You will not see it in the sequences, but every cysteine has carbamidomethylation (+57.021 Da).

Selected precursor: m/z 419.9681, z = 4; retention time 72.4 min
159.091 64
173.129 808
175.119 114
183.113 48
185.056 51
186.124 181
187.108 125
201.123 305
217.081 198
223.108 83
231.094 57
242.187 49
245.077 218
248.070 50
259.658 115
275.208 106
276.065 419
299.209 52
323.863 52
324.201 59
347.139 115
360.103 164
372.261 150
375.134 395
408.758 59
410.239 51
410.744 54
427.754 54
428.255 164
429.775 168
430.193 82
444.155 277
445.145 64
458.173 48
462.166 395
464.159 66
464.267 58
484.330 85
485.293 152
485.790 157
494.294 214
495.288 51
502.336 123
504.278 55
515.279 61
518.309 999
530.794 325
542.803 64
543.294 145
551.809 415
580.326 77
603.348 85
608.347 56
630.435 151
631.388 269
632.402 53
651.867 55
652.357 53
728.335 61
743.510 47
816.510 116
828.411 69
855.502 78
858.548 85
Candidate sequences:
1. CDVSLDEDIKNLKK	0.99
Calculated monoisotopic mass: 1675.8451 Da
Matched intensity: 41%
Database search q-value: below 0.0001
Source protein: Enoyl-[acyl-carrier-protein] reductase [NADH] FabI (fabI, O67505)
Location: 63-76
Species: Aquifex aeolicus
Identified fragments: b(2) = 276.065; y(9)(2+) = 551.809; b(4) = 462.166; b(3) = 375.134; b(4)-18 = 444.155; y(8)(2+) = 494.294; y(7)(2+) = 429.775; int(DED) = 360.103; y(8)-17(2+) = 485.790; y(8)-18(2+) = 485.293; y(5) = 630.435; y(6)(2+) = 372.261; y(9)-17(2+) = 543.294; y(4) = 502.336; a(3) = 347.139; y(2) = 275.208; y(7) = 858.548; y(9)-18(2+) = 542.803; y(10)(2+) = 608.347; y(11)(2+) = 651.867; a(2) = 248.070; y(6) = 743.510

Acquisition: The material is from Aquifex aeolicus. The sample: strain: VF5; material: cells; medium: SME mineral medium with H2/CO2 and thiosulfate; time: late exponential phase; extract: soluble fraction. The digesting enzyme was trypsin. Instrument: Q Exactive (fragmentation by HCD).